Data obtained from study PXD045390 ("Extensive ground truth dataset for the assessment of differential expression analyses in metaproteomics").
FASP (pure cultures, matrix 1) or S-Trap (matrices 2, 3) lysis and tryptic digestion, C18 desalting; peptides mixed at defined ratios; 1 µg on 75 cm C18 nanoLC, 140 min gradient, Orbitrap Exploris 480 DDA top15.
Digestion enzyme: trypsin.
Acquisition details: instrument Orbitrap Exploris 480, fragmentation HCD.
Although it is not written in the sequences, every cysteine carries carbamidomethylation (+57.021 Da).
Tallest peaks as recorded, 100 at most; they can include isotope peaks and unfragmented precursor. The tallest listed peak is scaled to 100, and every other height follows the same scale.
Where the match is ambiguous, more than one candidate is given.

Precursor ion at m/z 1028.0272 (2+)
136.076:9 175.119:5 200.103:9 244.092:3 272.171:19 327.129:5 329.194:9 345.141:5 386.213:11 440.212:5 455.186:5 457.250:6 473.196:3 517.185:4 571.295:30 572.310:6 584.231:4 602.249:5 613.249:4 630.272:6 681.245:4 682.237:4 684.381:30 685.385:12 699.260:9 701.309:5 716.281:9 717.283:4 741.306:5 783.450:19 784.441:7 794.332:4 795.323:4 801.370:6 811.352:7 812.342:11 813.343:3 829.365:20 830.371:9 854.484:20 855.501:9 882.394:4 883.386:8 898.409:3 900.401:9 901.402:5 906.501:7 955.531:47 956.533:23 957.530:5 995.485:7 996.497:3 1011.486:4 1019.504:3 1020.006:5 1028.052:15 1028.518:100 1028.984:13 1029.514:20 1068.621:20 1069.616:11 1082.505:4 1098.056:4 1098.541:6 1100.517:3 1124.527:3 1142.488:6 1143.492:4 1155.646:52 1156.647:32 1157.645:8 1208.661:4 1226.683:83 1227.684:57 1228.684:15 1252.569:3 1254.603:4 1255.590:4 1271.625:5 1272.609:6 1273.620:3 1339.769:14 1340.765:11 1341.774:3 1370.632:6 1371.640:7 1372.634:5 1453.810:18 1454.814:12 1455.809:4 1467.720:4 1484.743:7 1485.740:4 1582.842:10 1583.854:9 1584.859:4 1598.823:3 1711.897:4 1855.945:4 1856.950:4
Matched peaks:
175.119 → y1 +R
272.171 → y2 +P
386.213 → y3 +N
457.250 → y4 +A
571.295 → y5 +N
684.381 → y6 +I
783.450 → y7 +V
854.484 → y8 +A
955.531 → y9 +T
1068.621 → y10 +L
1155.646 → y11 +S
1226.683 → y12 +A
1339.769 → y13 +I
1453.810 → y14 +N
1582.842 → y15 +E
1711.897 → y16 +E
1855.945 → y18 +GS
200.103 → b2 +AQ
473.196 → b5 +GSE
602.249 → b6 +E
716.281 → b7 +N
829.365 → b8 +I
900.401 → b9 +A
1100.517 → b11 +SL
1272.609 → b13 +TA
1484.743 → b15 +VI
1598.823 → b16 +N
1208.661 → y12-H2O
327.129 → b4-NH3
455.186 → b5-H2O
584.231 → b6-H2O
699.260 → b7-NH3
811.352 → b8-H2O
812.342 → b8-NH3
882.394 → b9-H2O
883.386 → b9-NH3
1082.505 → b11-H2O
1254.603 → b13-H2O
1255.590 → b13-NH3
1467.720 → b15-NH3
801.370 → a8
1019.504 → precursor-NH3²⁺
244.092 → int EN
685.385 → y6 13C
717.283 → b7 13C
813.343 → b8-NH3 13C
830.371 → b8 13C
901.402 → b9 13C
956.533 → y9 13C
957.530 → y9 13C2
1020.006 → precursor-NH3²⁺ 13C
1069.616 → y10 13C
1156.647 → y11 13C
1157.645 → y11 13C2
1227.684 → y12 13C
1228.684 → y12 13C2
1273.620 → b13 13C
1340.765 → y13 13C
1341.774 → y13 13C2
1454.814 → y14 13C
1455.809 → y14 13C2
1485.740 → b15 13C
1583.854 → y15 13C
1584.859 → y15 13C2
1856.950 → y18 13C
Peptide call: AQGSEENIASLTAVINANPR [0.99]
Mass error: +0.3 ppm
Bond coverage: 17 of 19
Observed mass: 2054.040 Da
Residues the ladder does not order: A1-Q2, G3-S4